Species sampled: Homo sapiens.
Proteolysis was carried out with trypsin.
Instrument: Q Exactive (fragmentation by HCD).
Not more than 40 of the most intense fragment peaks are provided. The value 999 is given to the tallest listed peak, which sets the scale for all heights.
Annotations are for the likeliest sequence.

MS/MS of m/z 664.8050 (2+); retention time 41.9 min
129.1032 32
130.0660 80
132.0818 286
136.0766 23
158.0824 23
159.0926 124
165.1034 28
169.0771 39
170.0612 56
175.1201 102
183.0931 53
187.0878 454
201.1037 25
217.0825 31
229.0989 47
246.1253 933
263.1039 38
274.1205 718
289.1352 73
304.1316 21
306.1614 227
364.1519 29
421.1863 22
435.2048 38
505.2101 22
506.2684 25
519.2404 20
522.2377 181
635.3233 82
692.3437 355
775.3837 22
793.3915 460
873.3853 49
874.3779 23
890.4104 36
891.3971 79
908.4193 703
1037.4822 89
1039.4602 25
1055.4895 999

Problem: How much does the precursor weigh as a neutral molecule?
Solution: With 1.00728 as the proton mass, (m/z − 1.00728) × 2 = 1327.595 Da.

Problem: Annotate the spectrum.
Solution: [(175.1201, "y1 +R"), (306.1614, "y2 +M"), (435.2048, "y3 +E"), (522.2377, "y4 +S"), (635.3233, "y5 +L"), (692.3437, "y6 +G"), (793.3915, "y7 +T"), (908.4193, "y8 +D"), (1055.4895, "y9 +F"), (274.1205, "b2 +SW"), (421.1863, "b3 +F"), (289.1352, "y2-NH3"), (505.2101, "y4-NH3"), (775.3837, "y7-H2O"), (890.4104, "y8-H2O"), (891.3971, "y8-NH3"), (1037.4822, "y9-H2O"), (519.2404, "y9-H2O 2+"), (246.1253, "a2"), (217.0825, "int DT"), (263.1039, "int FD"), (364.1519, "int FDT"), (159.0926, "imm. W")]

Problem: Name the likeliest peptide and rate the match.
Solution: SWFDTGLSEMR
Conf.: 0.99

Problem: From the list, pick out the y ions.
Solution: y1, y2, y3, y4, y5, y6, y7, y8 and y9.

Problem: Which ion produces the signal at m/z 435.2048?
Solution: The ion y3 accounts for m/z 435.2048: the last 3 residues (EMR), charge 1+.